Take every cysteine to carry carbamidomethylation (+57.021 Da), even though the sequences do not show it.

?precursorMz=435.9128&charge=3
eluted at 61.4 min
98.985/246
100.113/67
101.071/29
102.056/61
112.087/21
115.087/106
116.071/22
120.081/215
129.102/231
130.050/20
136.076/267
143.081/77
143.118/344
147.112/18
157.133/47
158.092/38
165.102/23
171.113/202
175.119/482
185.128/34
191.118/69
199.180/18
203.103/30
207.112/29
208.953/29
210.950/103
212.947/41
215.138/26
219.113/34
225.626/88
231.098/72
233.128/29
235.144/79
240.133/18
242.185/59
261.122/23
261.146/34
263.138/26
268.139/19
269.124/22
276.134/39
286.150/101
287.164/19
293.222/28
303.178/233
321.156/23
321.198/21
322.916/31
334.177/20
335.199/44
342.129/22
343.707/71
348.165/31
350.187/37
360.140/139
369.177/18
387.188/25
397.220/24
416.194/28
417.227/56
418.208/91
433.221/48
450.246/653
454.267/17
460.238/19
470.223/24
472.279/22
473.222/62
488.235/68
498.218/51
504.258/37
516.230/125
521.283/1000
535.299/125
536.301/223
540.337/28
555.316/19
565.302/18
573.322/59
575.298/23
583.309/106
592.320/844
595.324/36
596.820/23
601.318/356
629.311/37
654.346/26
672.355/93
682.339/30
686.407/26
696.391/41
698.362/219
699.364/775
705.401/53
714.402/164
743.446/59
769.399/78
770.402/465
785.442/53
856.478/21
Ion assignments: y4 521.28; y5 592.32; y3 450.25; y1 175.12; b5 601.32; y2 303.18; Imm-F 120.08; b6 714.40; int TEE 360.14; int AA-CO 115.09; b5-H2O 583.31; y2-NH3 286.15; int AAFQ 418.21; y3++ 225.63; int AA 143.08; int TE 231.10; int AF-CO 191.12; int KTEE 488.24; int TEEI 473.22; Imm-E 102.06; b2 242.19; a5 573.32; y6 705.40; b7 785.44; y3-NH3 433.22; int IA-CO 157.13; b6-H2O 696.39; int FQ 276.13; y1-NH3 158.09; y4-NH3 504.26; int AF 219.11; y4++ 261.15; int IA 185.13; int TE-CO 203.10; Imm-Q 101.07; a6 686.41; y5-NH3 575.30; y10++ 596.82; b4 472.28; int TEE-H2O 342.13; Imm-R-NH3 112.09; b8 856.48; b4-H2O 454.27
Ranked matches:
  IKTEEIAAFQR	99%
PTMs: none
Error: +5.9 ppm
Bonds covered: 9 of 10
Organism: Homo sapiens

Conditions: The origin of the sample is Homo sapiens. The sample: strain: HEK293T; material: cells. Enzymatic digestion was performed using trypsin. Method used for fragmentation: HCD.